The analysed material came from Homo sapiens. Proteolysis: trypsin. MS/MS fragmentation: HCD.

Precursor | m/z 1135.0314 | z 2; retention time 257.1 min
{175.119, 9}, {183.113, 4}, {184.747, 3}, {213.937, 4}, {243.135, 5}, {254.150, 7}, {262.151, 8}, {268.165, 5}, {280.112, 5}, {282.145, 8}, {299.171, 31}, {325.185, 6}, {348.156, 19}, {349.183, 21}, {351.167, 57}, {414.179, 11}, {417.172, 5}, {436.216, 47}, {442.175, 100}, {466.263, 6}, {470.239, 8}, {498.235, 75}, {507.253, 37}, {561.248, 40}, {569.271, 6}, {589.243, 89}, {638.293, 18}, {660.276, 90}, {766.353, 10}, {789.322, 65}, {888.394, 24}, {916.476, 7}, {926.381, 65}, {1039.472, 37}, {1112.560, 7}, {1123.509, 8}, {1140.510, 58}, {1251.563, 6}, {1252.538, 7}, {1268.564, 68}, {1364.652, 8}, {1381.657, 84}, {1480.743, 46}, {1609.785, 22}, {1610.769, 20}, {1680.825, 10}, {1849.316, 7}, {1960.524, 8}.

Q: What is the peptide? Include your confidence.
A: [-17.0265]-QGLC[+57.0215]FAEVLQTIC[+57.0215]QMASSSR [0.99]

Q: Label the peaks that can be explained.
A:
  442.175 b4
  660.276 b6
  589.243 b5
  1381.657 y12
  1268.564 y11
  789.322 b7
  926.381 y8
  1140.510 y10
  436.216 y4
  1480.743 y13
  561.248 a5
  507.253 y5
  1039.472 y9
  888.394 b8
  1609.785 y14
  349.183 y3
  348.156 internal FAE
  638.293 y6
  414.179 a4
  766.353 y7
  1680.825 y15
  175.119 y1
  282.145 b3
  262.151 y2
  254.150 a3
  1251.563 y11-NH3

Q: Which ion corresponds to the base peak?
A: Peak at m/z 442.175, assigned b4: the first 4 residues (QGLC), charge 1+.

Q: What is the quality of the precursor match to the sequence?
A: With a calculated m/z of 1135.0241, the error comes to +6.4 ppm.